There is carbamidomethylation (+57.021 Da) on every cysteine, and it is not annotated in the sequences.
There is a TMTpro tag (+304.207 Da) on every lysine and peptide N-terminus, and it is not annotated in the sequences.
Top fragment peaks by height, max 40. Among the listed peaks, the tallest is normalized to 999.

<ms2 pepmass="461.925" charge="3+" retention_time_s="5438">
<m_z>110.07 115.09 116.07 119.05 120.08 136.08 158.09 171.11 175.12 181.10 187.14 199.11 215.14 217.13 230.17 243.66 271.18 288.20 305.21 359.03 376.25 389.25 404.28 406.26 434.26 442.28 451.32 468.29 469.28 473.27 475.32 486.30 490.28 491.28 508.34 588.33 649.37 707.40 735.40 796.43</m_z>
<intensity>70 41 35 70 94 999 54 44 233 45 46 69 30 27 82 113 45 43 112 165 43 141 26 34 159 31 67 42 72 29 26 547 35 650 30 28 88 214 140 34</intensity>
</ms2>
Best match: EGPFYPTLR (99%)
PTMs: only the fixed ones
Formula: C59[13C]7H99N13[15N]2O17
Bonds covered: 8 of 8
Taxon: Homo sapiens
Observed mass: 1382.753 Da
Order taken from the database: none
Fragment assignments: F immonium 120.08, Y immonium 136.08, y1-NH3+ 158.09, internal-PT-CO 171.11, y1+ 175.12, internal-PT-H2O 181.10, internal-TL-CO 187.14, internal-PT 199.11, internal-TL 215.14, y4++ 243.66, y2-NH3+ 271.18, y2+ 288.20, intact tag 305.21, y3+ 389.25, a1+ 406.26, b1+ 434.26, y4-H2O+ 468.29, y4-NH3+ 469.28, b2-H2O+ 473.27, y4+ 486.30, b2+ 491.28, b3+ 588.33, y5+ 649.37, a4+ 707.40, b4+ 735.40, y6+ 796.43

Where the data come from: Sample organism: Homo sapiens. The peptides come from proteins digested with trypsin. The spectra come from Orbitrap Exploris 480, and fragmentation was by HCD.